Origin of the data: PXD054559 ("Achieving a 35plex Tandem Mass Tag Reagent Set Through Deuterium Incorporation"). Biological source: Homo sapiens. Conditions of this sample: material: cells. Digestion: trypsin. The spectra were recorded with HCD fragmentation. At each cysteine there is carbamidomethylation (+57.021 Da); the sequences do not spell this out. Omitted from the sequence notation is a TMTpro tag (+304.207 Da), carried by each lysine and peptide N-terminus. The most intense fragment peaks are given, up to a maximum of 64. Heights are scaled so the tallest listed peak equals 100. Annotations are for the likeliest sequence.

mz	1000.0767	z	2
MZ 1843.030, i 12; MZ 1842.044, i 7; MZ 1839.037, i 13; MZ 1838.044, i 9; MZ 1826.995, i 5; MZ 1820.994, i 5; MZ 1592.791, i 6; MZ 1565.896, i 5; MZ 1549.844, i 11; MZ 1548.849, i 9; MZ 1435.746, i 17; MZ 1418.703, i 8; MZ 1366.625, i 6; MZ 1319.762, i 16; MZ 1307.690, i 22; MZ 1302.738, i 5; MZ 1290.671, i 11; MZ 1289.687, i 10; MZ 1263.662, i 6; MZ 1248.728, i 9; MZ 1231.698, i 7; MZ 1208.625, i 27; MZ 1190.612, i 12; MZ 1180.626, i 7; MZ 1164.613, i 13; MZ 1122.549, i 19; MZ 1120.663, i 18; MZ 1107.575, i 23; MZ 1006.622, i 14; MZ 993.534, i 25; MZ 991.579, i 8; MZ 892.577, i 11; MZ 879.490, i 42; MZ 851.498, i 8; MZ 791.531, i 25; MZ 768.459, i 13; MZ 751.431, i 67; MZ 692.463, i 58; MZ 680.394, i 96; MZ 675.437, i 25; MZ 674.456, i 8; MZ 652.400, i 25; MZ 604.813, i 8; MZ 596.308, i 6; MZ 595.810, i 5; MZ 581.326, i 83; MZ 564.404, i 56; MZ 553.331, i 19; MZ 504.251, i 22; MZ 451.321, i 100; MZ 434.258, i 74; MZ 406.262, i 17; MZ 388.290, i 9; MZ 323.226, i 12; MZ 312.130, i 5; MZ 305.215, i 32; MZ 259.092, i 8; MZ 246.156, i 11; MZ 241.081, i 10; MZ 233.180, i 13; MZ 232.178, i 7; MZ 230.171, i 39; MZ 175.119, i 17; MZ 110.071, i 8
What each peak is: 451.321 y1+ +K, 564.404 y2+ +I, 692.463 y3+ +Q, 791.531 y4+ +V, 892.577 y5+ +T, 1006.622 y6+ +N, 1120.663 y7+ +N, 1248.728 y8+ +Q, 1319.762 y9+ +A, 1565.896 y11+ +FV, 434.258 b1+ +E, 581.326 b2+ +F, 680.394 b3+ +V, 751.431 b4+ +A, 879.490 b5+ +Q, 993.534 b6+ +N, 1107.575 b7+ +N, 1208.625 b8+ +T, 1307.690 b9+ +V, 1435.746 b10+ +Q, 674.456 y3-H2O+, 675.437 y3-NH3+, 1231.698 y8-NH3+, 1302.738 y9-NH3+, 1190.612 b8-H2O+, 1289.687 b9-H2O+, 1290.671 b9-NH3+, 406.262 a1+, 553.331 a2+, 652.400 a3+, 851.498 a5+, 1180.626 a8+, 305.215 whole tag
Peptide: EFVAQNNTVQIK
Reliability: high
Runners-up: none
Monoisotopic mass: 1998.1395 Da | Error: -0.3 ppm | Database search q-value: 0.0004 | Source protein: Protein VAC14 homolog (VAC14, Q08AM6) | Location: 39-50 | Taxon: Homo sapiens | Residues whose order the peaks leave open: none